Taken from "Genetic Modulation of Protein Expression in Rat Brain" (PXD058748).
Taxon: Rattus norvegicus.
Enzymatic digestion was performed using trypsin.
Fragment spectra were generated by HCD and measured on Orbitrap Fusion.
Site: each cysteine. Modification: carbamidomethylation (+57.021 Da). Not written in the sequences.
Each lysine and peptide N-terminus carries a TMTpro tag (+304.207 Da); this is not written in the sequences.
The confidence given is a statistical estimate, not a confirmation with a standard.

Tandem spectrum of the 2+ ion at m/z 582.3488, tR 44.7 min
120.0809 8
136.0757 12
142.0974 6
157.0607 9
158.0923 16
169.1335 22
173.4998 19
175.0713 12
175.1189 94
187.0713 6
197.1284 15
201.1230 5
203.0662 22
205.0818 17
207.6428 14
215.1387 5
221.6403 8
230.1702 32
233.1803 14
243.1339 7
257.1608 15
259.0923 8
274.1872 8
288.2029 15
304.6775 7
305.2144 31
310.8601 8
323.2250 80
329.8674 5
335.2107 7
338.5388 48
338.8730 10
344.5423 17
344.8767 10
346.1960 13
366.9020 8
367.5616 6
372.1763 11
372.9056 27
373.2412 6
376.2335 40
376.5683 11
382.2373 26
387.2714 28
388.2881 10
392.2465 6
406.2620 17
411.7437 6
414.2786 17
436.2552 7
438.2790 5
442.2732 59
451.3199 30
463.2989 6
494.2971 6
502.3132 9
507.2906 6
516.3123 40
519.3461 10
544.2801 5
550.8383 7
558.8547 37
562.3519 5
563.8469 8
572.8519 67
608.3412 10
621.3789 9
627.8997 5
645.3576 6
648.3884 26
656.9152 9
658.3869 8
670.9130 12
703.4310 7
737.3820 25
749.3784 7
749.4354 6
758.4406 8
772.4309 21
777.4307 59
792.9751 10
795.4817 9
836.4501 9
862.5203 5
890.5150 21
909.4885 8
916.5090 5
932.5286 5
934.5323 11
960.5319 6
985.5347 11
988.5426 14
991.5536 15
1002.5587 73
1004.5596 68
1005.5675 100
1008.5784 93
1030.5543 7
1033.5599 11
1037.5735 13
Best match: TIEELVR
Confidence: 0.85
Other contenders: TLEEIVR (0.15)
These differ only by I and L, which have the same mass.
Mods: only the fixed ones
Chemical formula: C45[13C]7H91N11[15N]2O16
Theoretical neutral mass: 1162.6882 Da
Share of listed intensity explained: 21%
Backbone bonds with an ion: 6 of 6
Stretches of unproven order: none
What each peak is (first sequence): y1 = 175.1189; y2 = 274.1872; y3 = 387.2714; y4 = 516.3123; y5 = 645.3576; y6 = 758.4406; b1 = 406.2620; b2 = 519.3461; b3 = 648.3884; b4 = 777.4307; b5 = 890.5150; y1-NH3 = 158.0923; y2-NH3 = 257.1608; a4 = 749.4354; a5 = 862.5203; cleaved tag = 305.2144